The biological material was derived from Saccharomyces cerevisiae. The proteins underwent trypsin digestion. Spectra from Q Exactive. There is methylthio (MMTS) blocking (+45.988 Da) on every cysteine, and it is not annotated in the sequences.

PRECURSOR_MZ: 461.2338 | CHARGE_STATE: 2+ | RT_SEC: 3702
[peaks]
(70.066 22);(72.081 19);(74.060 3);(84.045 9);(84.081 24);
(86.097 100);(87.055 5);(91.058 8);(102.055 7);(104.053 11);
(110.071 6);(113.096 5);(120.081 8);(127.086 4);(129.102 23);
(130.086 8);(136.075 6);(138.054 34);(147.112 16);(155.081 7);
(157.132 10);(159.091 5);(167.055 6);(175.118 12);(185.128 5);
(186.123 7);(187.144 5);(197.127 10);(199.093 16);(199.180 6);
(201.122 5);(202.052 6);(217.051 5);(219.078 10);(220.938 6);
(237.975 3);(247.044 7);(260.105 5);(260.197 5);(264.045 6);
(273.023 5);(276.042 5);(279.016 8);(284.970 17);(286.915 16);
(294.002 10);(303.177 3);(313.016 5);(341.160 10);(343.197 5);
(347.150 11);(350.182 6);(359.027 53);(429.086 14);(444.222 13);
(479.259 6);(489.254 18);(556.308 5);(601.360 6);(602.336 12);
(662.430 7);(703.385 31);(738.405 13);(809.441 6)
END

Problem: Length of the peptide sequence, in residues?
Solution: The peptide has 7 residues.

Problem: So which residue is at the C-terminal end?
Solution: The residue is arginine (R).

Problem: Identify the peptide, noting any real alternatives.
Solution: AM[Oxidation]TIWQR
Est. probability: 99%

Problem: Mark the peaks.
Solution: {"175.118": "y1", "303.177": "y2", "489.254": "y3", "602.336": "y4", "703.385": "y5", "219.078": "b2", "155.081": "b2-CH4SO", "74.060": "immonium T", "84.045": "immonium Q-NH3", "86.097": "immonium L/I", "104.053": "immonium M", "159.091": "immonium W"}

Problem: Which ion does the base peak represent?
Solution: The ion observed at m/z 86.097 is immonium L/I. It represents the immonium ion of leucine or isoleucine.

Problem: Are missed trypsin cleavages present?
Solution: None were missed.